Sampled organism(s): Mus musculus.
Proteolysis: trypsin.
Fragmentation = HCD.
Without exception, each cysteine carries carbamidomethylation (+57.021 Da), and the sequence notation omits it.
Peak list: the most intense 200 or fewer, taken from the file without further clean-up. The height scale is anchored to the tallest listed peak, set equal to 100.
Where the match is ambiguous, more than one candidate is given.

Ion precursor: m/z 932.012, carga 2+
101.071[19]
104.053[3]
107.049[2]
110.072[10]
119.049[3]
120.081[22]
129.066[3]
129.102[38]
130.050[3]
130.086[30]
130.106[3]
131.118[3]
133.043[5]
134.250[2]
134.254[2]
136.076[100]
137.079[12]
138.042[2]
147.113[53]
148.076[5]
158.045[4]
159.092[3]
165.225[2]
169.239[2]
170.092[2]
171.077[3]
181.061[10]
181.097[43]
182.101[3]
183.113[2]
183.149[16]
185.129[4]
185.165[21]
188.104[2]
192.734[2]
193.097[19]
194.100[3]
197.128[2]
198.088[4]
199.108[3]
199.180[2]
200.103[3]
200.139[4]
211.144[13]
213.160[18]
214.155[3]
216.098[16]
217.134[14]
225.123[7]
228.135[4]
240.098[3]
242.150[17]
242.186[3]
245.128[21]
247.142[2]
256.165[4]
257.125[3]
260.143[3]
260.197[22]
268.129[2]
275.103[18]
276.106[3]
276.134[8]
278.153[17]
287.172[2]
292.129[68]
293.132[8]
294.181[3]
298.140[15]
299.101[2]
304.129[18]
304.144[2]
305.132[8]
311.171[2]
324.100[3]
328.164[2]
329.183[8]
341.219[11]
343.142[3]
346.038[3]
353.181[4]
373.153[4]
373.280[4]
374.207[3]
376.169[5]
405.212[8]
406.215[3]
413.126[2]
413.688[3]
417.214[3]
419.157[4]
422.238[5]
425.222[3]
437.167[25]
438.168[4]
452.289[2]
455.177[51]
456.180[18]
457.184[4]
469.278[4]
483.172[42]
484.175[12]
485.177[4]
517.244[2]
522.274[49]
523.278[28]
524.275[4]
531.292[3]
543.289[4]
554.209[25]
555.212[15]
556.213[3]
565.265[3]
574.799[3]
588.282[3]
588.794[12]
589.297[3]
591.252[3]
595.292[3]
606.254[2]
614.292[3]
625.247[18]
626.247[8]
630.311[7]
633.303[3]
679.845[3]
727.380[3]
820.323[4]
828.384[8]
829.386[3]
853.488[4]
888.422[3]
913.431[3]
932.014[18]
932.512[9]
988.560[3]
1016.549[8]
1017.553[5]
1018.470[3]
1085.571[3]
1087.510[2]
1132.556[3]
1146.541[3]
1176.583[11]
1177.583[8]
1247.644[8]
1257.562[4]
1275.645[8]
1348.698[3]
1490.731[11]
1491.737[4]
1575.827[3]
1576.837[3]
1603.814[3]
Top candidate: VLQQIRDYCVTNLIK, 99%
Modifications: only the fixed ones
Formula: C82H139N23O24S
Share of listed intensity explained: 33%
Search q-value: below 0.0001
Neutral mass: 1862.009 Da
Stretches of unproven order: V1-L2, I5-D7, T11-N12
Fragment annotation: 101.07 -> Q immonium | 129.10 -> y1-H2O | 130.09 -> y1-NH3 | 130.11 -> y1-H2O isotope | 133.04 -> C(cam) immonium | 136.08 -> Y immonium | 137.08 -> Y immonium isotope | 147.11 -> y1 | 185.17 -> a2 | 213.16 -> b2 | 242.19 -> y2-H2O | 260.20 -> y2 | 311.17 -> internal TNL-H2O | 329.18 -> internal TNL | 341.22 -> b3 | 373.28 -> y3 | 469.28 -> b4 | 588.79 -> b9 2+ | 589.30 -> b9 2+ isotope | 679.85 -> b11-H2O 2+ | 853.49 -> b7 | 932.01 -> p 2+ | 932.51 -> p 2+ isotope | 988.56 -> a8 | 1016.55 -> b8 | 1017.55 -> b8 isotope | 1176.58 -> b9 | 1177.58 -> b9 isotope | 1275.65 -> b10 | 1490.73 -> b12 | 1491.74 -> b12 isotope | 1575.83 -> a13 | 1576.84 -> a13 isotope | 1603.81 -> b13